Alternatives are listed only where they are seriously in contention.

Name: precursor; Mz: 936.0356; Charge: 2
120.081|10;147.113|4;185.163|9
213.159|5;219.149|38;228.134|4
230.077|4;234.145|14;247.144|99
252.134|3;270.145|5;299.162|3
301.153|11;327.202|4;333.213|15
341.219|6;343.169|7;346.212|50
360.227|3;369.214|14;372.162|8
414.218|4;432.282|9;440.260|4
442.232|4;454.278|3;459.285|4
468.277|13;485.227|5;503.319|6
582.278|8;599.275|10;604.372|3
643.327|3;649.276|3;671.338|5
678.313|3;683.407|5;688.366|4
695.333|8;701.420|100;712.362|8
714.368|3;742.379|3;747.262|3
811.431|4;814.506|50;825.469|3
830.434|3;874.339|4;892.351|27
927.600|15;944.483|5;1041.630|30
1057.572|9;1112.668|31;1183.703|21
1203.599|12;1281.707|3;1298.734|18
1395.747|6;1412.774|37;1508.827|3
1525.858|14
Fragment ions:
  120.081 immonium F
  147.113 y1
  185.163 internal VI-CO
  213.159 internal VI
  219.149 a2
  228.134 internal IN
  230.077 internal ND
  234.145 y2
  247.144 b2
  252.134 internal PTA-H2O
  270.145 internal PTA
  327.202 internal VIN
  333.213 y3
  341.219 internal NIL
  346.212 b3
  360.227 internal FVI
  369.214 internal PTAV
  432.282 y4
  442.232 internal VIND
  503.319 y5
  604.372 y6
  671.338 b6-NH3
  683.407 y7-H2O
  688.366 b6
  701.420 y7
  742.379 b7-NH3
  814.506 y8
  830.434 b8
  944.483 b9
  1041.630 y10
  1057.572 b10
  1112.668 y11
  1183.703 y12
  1281.707 y13-NH3
  1298.734 y13
  1395.747 y14-NH3
  1412.774 y14
  1508.827 y15-NH3
  1525.858 y15
Interpretation: VFVINDAANILPTAVVSK
Confidence: secure
Modified residues: none | Calculated mass: 1870.0564 Da | Precursor error: +0.1 ppm | Explained intensity: 79% | Bonds covered: 16 of 17 | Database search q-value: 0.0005 | Peptide ends: one end was not made by the enzyme

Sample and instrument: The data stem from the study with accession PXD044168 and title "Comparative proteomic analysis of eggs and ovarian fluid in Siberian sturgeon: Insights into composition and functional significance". The specimen is from Acipenser baerii. The peptides result from digestion with trypsin. Acquisition instrument: Orbitrap Exploris 480.